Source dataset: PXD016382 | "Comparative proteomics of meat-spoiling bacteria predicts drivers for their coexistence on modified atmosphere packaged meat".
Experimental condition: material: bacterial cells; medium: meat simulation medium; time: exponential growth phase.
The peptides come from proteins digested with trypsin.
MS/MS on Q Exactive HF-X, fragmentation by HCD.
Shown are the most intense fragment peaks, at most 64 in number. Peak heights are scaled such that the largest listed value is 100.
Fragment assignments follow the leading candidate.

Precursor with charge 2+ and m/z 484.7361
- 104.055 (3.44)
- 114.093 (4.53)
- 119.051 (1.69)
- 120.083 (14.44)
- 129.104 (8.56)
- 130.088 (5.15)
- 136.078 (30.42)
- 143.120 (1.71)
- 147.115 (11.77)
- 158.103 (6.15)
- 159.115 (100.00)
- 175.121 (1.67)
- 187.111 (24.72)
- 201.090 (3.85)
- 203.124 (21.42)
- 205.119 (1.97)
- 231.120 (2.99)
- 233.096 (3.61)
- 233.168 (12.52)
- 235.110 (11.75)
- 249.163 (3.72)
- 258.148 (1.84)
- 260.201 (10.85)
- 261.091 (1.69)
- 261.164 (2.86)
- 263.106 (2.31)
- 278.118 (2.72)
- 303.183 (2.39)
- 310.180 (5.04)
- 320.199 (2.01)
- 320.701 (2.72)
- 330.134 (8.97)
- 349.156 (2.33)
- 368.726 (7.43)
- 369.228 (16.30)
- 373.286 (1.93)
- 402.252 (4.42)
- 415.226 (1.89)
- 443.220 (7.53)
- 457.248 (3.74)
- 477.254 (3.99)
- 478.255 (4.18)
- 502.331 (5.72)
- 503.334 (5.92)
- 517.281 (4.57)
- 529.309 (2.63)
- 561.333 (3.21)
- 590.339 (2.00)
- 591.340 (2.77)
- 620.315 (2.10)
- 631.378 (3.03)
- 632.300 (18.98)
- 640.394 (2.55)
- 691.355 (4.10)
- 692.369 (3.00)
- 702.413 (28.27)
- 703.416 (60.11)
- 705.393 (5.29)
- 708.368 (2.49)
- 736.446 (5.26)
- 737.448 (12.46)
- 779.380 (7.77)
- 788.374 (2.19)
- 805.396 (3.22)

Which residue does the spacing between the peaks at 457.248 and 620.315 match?
Subtraction gives 163.067, which matches the residue mass of tyrosine (Y) (163.063).

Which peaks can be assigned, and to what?
y1 147.115 | y2 310.180 | y3 457.248 | y4 620.315 | y5 691.355 | y6 805.396 | b2 278.118 | b3 349.156 | y1-H2O 129.104 | y1-NH3 130.088 | y6-NH3 788.374 | b2-NH3 261.091 | immonium F 120.083 | immonium Y 136.078

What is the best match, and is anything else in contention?
YNAYFYK (confidence 99%)

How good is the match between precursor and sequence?
The calculated m/z equals 484.7293; accordingly, the error equals +14.1 ppm.

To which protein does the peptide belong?
Transcription-repair-coupling factor (mfd, A0A2X0SDE7, Brochothrix thermosphacta), residues 287 to 293.

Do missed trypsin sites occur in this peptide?
Zero.